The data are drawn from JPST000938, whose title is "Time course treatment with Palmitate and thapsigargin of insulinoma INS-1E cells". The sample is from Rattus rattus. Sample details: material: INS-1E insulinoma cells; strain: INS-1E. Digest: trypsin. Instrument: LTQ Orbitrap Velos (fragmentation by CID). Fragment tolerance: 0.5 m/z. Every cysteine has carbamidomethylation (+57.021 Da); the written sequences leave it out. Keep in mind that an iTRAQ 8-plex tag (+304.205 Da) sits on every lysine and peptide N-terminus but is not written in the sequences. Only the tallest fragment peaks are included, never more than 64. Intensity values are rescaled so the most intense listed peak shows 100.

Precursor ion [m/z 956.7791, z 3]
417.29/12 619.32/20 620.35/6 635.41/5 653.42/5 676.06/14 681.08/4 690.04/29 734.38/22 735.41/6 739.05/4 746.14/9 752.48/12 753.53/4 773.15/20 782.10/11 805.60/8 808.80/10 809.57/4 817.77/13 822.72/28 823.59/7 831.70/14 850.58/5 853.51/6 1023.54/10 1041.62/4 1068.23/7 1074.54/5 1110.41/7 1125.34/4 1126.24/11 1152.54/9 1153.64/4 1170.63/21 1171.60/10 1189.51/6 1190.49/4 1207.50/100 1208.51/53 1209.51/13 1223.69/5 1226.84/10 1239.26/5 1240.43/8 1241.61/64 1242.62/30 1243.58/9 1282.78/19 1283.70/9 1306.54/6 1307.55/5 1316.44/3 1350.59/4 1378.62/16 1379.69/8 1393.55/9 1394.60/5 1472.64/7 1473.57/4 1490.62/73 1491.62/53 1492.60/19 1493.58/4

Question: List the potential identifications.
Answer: SSSSVTTSEAHPSVPSSSDDSDLER
Probability correct: 0.99

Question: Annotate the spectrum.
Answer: 417.29 = y3 +LER, 619.32 = y5 +SD, 734.38 = y6 +D, 1110.41 = y10, 1207.50 = y11 +P, 1306.54 = y12 +V, 1393.55 = y13 +S, 1490.62 = y14 +P, 746.14 = y14^2+, 1239.26 = y24^2+, 653.42 = b4, 752.48 = b5 +V, 853.51 = b6 +T, 1041.62 = b8 +TS, 1170.63 = b9 +E, 1241.61 = b10 +A, 1378.62 = b11 +H, 690.04 = b11^2+, 782.10 = b13^2+ +PS, 831.70 = b14^2+ +V, 1068.23 = b19^2+, 1226.84 = b22^2+ +DSD, 1189.51 = y11-H2O, 1472.64 = y14-H2O, 635.41 = b4-H2O, 1223.69 = b10-H2O, 773.15 = b13-H2O^2+, 822.72 = b14-H2O^2+, 1023.54 = y9 or b8-H2O, 620.35 = y5 13C, 735.41 = y6 13C, 753.53 = b5 13C, 1171.60 = b9 13C, 1208.51 = y11 13C, 1242.62 = b10 13C, 1307.55 = y12 13C, 1379.69 = b11 13C, 1394.60 = y13 13C, 1473.57 = y14-H2O 13C, 1491.62 = y14 13C

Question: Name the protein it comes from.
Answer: Vasodilator-stimulated phosphoprotein (Vasp, F7EWC1, Rattus norvegicus), residues 393 to 417; the same sequence is also encoded elsewhere (other genes: 1).

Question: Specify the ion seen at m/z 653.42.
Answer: It is b4 at m/z 653.42: the first 4 residues (SSSS), charge 1+.

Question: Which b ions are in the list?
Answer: b4, b5, b6, b8, b9, b10, b11, b13, b14, b19 and b22.

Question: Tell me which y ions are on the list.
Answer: y3, y5, y6, y10, y11, y12, y13, y14 and y24.